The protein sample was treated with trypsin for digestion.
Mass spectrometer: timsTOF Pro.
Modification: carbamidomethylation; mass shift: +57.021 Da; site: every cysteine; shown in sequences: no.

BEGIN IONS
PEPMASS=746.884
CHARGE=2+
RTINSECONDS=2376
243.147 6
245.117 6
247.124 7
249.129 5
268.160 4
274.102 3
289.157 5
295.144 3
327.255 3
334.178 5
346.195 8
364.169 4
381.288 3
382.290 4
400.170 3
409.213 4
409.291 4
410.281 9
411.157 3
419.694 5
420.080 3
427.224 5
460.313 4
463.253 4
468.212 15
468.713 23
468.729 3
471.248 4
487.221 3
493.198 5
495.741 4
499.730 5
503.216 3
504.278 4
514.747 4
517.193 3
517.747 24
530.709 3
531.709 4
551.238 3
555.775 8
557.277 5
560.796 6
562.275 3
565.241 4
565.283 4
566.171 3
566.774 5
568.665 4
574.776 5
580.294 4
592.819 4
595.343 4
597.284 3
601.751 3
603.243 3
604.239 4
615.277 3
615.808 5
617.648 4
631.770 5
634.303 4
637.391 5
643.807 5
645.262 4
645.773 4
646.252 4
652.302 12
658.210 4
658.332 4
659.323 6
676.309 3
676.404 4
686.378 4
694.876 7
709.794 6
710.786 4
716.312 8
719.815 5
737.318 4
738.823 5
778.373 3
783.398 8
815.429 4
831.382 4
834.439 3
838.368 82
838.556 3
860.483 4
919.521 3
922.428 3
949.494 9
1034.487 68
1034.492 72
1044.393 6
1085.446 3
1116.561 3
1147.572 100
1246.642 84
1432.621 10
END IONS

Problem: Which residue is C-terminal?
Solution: That is aspartate (D).

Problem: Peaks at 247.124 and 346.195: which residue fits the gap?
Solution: Spacing 99.071 -> valine (V), residue mass 99.068.

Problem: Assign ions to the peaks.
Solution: 247.124 y2, 346.195 y3, 409.213 b4, 419.694 b8²⁺, 468.212 b9²⁺, 517.747 b10²⁺, 565.283 b11-H2O²⁺, 634.303 b6-H2O, 637.391 y6-H2O, 652.302 b6, 838.368 b8, 1034.492 b10, 1147.572 b11, 1246.642 b12

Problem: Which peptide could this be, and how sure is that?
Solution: HSALQDGEPVIVLD
Estimated probability: 99%
Next best: none